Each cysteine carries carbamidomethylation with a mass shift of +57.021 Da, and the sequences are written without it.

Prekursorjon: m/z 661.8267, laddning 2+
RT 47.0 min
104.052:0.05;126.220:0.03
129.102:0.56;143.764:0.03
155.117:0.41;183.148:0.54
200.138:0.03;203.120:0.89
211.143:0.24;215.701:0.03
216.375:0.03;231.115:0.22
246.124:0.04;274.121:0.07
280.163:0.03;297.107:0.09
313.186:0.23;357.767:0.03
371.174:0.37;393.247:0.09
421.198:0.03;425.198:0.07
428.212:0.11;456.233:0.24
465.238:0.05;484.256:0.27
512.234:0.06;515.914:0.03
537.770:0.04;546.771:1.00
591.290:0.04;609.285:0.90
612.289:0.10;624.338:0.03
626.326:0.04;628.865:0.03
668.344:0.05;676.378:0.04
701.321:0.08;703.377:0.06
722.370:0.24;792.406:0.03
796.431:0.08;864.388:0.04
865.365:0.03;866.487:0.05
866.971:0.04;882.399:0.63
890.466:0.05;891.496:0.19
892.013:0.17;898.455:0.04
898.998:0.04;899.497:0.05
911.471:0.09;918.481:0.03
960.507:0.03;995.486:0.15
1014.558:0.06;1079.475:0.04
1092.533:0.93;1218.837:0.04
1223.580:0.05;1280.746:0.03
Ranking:
1) VMPICLPSKDY - likely
2) VMPICLPSKN[Deamidated]Y - long shot
Neutral mass: 1321.639 Da
Matched peaks (top candidate): 104.052 is Imm-M; 183.148 is int PI-CO; 203.120 is a2+; 211.143 is int PI; 231.115 is b2+; 246.124 is int IC-CO; 274.121 is int IC; 297.107 is y2+; 313.186 is int PSK; 371.174 is int PIC; 425.198 is y3+; 428.212 is int PSKD; 484.256 is int PICL; 512.234 is y4+; 537.770 is y9-H2O++; 546.771 is y9++; 609.285 is y5+; 612.289 is y10++; 668.344 is int PICLPS; 722.370 is y6+; 864.388 is y7-H2O+; 865.365 is y7-NH3+; 882.399 is y7+; 898.455 is b8+; 995.486 is y8+; 1092.533 is y9+; 1223.580 is y10+

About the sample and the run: This one is from Homo sapiens. Fragmentation = HCD.